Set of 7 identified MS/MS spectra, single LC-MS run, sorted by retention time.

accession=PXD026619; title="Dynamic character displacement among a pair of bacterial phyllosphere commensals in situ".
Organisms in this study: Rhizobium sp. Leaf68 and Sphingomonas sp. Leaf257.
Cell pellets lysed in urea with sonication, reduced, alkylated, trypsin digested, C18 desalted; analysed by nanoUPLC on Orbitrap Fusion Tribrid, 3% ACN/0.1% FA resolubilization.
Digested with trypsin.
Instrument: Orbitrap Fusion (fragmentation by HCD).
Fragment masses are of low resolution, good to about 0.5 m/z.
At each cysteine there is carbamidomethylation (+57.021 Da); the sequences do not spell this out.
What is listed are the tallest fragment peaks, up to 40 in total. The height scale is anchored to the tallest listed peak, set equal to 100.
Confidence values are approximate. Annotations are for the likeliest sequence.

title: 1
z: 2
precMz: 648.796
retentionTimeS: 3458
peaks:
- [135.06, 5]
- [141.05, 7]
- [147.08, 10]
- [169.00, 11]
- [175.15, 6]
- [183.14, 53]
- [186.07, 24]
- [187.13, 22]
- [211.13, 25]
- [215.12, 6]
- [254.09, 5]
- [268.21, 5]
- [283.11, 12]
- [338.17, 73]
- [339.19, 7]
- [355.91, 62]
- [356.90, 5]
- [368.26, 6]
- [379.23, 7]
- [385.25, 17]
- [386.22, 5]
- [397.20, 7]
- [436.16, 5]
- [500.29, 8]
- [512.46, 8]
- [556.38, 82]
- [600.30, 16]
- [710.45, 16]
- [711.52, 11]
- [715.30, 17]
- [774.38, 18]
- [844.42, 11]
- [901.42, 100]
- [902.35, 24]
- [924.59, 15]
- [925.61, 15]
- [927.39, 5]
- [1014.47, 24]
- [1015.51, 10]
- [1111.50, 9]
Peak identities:
  175.15 y1 +R
  338.17 y2 +Y
  600.30 y4 +FD
  715.30 y5 +D
  901.42 y7 +GE
  1014.47 y8 +L
  1111.50 y9 +P
  556.38 y9++
  186.07 b2 +AN
  283.11 b3 +P
  169.00 b2-NH3
  379.23 b4-NH3
  368.26 a4
  844.42 b8 or y6
  902.35 y7 isotope
  1015.51 y8 isotope
Ranking:
* ANPLGEDFDYR: very strong, 99%
Cleavages seen: 7 of 10; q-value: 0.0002; Source protein: Catalase-peroxidase (katG, A0A7Y7UQA1); Stretches of unproven order: A1-N2, G5-E6, F8-D9

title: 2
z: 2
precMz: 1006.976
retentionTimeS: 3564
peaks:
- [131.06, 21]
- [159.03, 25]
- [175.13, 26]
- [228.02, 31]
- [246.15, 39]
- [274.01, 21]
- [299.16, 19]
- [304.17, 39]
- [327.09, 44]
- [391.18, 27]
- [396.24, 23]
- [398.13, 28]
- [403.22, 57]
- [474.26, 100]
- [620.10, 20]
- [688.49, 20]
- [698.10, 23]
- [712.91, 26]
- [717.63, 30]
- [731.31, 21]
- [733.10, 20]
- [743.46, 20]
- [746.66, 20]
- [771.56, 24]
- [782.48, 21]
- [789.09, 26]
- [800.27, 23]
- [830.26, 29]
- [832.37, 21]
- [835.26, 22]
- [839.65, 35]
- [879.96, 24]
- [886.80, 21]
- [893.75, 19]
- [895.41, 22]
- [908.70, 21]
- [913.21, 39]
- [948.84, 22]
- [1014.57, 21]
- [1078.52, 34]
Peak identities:
  175.13 y1 +R
  304.17 y2 +E
  403.22 y3 +V
  474.26 y4 +A
  1078.52 y10
  159.03 b2 +SA
  246.15 b3 +S
  688.49 y13-H2O++
  782.48 y15-H2O++
  228.02 b3-H2O
  327.09 b4-H2O
  131.06 a2
Ranking:
* SASVSTSDLSSDAM[Oxidation]ALAVER: strong, 90%
Cleavages seen: 7 of 19; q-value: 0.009; Source protein: Modulator protein (SB4_14975, A0A147IN19); Stretches of unproven order: S1-A2, V4-S10, S11-L16

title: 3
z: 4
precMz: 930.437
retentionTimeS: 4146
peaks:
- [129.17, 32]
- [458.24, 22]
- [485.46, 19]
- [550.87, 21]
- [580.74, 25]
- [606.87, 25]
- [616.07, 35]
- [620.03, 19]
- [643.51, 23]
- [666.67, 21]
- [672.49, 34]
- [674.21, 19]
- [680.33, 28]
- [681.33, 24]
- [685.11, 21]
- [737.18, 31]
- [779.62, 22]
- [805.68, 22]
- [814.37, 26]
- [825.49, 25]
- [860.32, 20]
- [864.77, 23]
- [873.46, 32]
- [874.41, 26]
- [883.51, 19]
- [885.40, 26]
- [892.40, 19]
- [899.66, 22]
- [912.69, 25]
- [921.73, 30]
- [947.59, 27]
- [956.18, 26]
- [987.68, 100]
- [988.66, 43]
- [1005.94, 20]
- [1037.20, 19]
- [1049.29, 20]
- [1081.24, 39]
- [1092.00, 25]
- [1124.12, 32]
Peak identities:
  814.37 y6
  885.40 y7 +A
  643.51 y11++
  1037.20 y18++
  1124.12 y20++ +SS
  892.40 y24+++
  458.24 b4
  860.32 b8
  580.74 b12++
  616.07 b13++ +A
  680.33 b14++ +E
  737.18 b15++ +L
  873.46 b18++ +SSV
  129.17 y1-H2O
  987.68 y17++ or b20++
Ranking:
* SKIEMGDVAGGNAELSSVIDQM[Oxidation]NASGQKAPEDYYK: strong, 90%
Cleavages seen: 12 of 34; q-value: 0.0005; Source protein: Tetratricopeptide repeat family protein (N4G62_09390, A0ABU5LQM0); Stretches of unproven order: S1-E4, M5-V8, A9-G11, I19-A24, S25-K28, P30-K35

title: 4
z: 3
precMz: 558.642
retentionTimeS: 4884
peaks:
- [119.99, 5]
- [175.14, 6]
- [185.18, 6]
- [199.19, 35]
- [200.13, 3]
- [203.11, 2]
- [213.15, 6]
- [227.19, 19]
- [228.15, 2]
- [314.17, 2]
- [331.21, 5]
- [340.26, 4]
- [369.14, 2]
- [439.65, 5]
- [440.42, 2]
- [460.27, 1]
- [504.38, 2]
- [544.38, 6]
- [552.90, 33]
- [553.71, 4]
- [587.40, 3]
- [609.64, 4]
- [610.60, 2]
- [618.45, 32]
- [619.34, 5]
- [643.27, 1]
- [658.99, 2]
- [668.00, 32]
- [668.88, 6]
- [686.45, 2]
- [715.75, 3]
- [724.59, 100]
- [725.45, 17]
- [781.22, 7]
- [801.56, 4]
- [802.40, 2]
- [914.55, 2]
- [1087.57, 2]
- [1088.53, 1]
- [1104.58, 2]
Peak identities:
  175.14 y1 +R
  331.21 y2 +R
  460.27 y3 +E
  1104.58 y9
  618.45 y10++ +M
  668.00 y11++ +V
  724.59 y12++ +L
  781.22 y13++ +I
  227.19 b2 +LI
  340.26 b3 +L
  1087.57 y9-NH3
  199.19 a2
  1088.53 y9-NH3 isotope
Ranking:
* LILVMPESMSIERR: strong, 85%
* LILVMPESMSLERR: very weak, 15%
Cleavages seen: 8 of 13; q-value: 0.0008; Stretches of unproven order: P6-I11

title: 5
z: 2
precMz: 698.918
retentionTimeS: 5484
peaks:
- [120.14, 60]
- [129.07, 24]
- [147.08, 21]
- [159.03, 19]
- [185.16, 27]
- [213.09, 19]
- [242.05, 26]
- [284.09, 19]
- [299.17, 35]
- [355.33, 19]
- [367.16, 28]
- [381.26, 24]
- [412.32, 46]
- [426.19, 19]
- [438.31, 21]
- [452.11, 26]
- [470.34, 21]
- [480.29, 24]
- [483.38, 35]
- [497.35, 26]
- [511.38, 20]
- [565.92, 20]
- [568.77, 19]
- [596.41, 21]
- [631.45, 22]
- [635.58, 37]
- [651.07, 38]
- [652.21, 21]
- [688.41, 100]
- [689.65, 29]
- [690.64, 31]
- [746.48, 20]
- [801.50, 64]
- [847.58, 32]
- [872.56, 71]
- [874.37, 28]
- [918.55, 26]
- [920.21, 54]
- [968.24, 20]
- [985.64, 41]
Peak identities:
  631.45 y7
  688.41 y8 +G
  801.50 y9 +L
  872.56 y10 +A
  985.64 y11 +L
  242.05 b3 +IGA
  299.17 b4 +G
  412.32 b5 +L
  596.41 b7 +LA
  497.35 a6
Ranking:
* IGAGLLALGAISAGGR: strong, 90%
Cleavages seen: 7 of 15; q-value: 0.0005; Source protein: GH25 family lysozyme (N4G62_08340, A0ABU5LQ37); Stretches of unproven order: I1-A3, A10-R16

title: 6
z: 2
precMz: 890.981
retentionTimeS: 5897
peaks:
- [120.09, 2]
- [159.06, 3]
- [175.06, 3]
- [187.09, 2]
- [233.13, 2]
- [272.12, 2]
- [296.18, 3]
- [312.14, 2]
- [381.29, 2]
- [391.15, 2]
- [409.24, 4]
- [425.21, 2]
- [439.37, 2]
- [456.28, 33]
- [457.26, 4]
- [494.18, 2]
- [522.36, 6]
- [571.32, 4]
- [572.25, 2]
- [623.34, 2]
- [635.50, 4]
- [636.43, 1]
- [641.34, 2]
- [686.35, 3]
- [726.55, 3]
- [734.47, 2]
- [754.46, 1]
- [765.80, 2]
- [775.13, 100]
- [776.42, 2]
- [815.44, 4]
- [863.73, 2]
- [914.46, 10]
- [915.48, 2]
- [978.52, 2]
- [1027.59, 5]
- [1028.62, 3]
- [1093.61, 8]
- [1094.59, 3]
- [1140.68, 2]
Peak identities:
  175.06 y1 +R
  456.28 y4 +PAL
  571.32 y5 +D
  686.35 y6 +D
  815.44 y7 +E
  914.46 y8 +V
  1027.59 y9 +I
  775.13 y14++
  233.13 b2 +MT
  641.34 b6
  754.46 b7 +L
  312.14 b3-H2O
  409.24 b4-H2O
  623.34 b6-H2O
  457.26 y4 isotope
  572.25 y5 isotope
  915.48 y8 isotope
  1028.62 y9 isotope
Ranking:
* MTPPTILIVEDDPALR: very strong, 99%
Cleavages seen: 9 of 15; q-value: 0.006; Stretches of unproven order: M1-T2, P3-I6, P13-L15

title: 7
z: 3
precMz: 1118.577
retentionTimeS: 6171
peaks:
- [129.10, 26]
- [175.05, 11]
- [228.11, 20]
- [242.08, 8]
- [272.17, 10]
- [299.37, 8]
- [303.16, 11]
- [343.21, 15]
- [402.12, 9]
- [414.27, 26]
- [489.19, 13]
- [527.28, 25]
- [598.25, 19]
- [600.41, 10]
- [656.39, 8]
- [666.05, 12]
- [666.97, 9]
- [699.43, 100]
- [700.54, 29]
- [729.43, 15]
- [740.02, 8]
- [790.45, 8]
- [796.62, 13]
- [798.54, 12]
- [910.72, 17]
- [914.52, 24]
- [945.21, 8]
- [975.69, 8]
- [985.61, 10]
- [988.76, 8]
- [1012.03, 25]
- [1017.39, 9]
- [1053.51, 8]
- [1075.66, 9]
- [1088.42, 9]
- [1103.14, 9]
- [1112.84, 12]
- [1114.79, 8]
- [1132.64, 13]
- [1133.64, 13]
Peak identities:
  175.05 y1 +R
  600.41 y6
  914.52 y8 +WQ
  985.61 y9 +A
  1132.64 y10 +F
  228.11 b2 +VK
  299.37 b3 +A
  666.05 b12++
  910.72 b16++
  790.45 b21+++
  1114.79 y10-H2O
  945.21 b17-H2O++
  1112.84 precursor-H2O+++
Ranking:
* VKANYALNNRADFLNDSDTVFAWQALAGIR: strong, 90%
Cleavages seen: 9 of 29; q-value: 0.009; Source protein: OmpA family protein (N4G62_03365, A0ABU5LM94); Stretches of unproven order: V1-K2, N4-D12, F13-D16, S17-V20, W23-Q24, A25-I29